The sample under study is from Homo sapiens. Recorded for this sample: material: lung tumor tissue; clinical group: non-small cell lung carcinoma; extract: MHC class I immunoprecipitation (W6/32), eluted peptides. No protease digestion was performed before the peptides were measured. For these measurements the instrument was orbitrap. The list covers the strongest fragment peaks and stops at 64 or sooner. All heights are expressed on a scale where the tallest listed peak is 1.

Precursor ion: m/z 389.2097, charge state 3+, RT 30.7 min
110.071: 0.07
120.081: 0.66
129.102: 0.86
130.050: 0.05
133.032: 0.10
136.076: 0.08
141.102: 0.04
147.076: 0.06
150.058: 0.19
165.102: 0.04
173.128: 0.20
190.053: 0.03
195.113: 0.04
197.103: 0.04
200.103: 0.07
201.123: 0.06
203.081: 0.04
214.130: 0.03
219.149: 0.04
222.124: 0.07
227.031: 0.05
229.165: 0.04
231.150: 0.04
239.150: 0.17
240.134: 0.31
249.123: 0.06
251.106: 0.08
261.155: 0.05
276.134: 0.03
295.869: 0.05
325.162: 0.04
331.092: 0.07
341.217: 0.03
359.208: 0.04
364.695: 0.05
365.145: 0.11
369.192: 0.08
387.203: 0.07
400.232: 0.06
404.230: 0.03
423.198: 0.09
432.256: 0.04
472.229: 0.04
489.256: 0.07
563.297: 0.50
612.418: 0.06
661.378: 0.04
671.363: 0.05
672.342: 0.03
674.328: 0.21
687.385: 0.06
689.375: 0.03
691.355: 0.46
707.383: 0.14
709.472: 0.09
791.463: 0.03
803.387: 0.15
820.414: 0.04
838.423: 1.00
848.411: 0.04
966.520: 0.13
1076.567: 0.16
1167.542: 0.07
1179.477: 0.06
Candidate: AQKFQGRVTM
Reliability: very high
Precursor mass error: -0.1 ppm
Explained intensity: 50%
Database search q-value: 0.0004
Measured neutral mass: 1164.607 Da
Order taken from the database: A1-Q2, G6-V8
Explained peaks:
120.081  immonium F
150.058  y1
173.128  internal VT-CO
200.103  b2
201.123  internal VT
214.130  internal GR
251.106  y2
276.134  internal FQ
404.230  internal QKF
489.256  internal FQGR
563.297  y5
674.328  y6-NH3
691.355  y6
820.414  y7-H2O
838.423  y7
966.520  y8
1076.567  y9-H2O